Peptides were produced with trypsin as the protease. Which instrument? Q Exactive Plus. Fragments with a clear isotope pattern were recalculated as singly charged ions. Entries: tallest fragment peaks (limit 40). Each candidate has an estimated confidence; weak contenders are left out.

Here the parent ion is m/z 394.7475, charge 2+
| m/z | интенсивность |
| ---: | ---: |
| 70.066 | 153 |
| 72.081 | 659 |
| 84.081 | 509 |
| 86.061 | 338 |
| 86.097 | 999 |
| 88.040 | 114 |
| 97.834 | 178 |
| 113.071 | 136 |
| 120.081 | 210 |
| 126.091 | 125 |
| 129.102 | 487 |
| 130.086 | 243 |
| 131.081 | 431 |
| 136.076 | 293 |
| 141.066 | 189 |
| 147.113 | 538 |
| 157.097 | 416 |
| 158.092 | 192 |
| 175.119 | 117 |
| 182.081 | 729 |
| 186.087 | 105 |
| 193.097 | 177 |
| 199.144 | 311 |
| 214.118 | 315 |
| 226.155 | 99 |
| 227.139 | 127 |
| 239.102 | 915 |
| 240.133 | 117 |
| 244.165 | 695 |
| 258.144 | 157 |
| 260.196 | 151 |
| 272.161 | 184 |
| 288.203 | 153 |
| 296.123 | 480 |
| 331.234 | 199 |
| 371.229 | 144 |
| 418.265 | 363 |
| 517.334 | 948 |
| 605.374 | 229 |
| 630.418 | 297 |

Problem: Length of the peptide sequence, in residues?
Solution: A total of 7 residues.

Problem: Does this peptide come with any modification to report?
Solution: The answer is yes: carbamidomethylation on the N-terminus.

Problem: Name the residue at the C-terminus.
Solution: Lysine, i.e. K.

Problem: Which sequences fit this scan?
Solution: [Carbamidomethyl]-TLVSAIK [fairly confident, 85%]; or none of these [doubtful, 15%]

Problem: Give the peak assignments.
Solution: 147.113 -> y1 +K; 260.196 -> y2 +I; 331.234 -> y3 +A; 418.265 -> y4 +S; 517.334 -> y5 +V; 630.418 -> y6 +L; 272.161 -> b2 +[Carbamidomethyl]-TL; 371.229 -> b3 +V; 129.102 -> y1-H2O; 130.086 -> y1-NH3; 131.081 -> a1; 244.165 -> a2; 240.133 -> int VSA-H2O; 258.144 -> int VSA; 72.081 -> Imm-V; 84.081 -> Imm-K-NH3; 86.097 -> Imm-L/I

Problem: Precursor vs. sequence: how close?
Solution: With a calculated m/z of 394.7475, the error comes to +0.1 ppm.

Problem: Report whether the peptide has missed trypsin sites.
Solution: Count: 0.

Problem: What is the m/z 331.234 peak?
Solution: The peak at m/z 331.234 is y3: the last 3 residues (AIK), charge 1+.

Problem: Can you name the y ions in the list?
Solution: y1, y2, y3, y4, y5 and y6.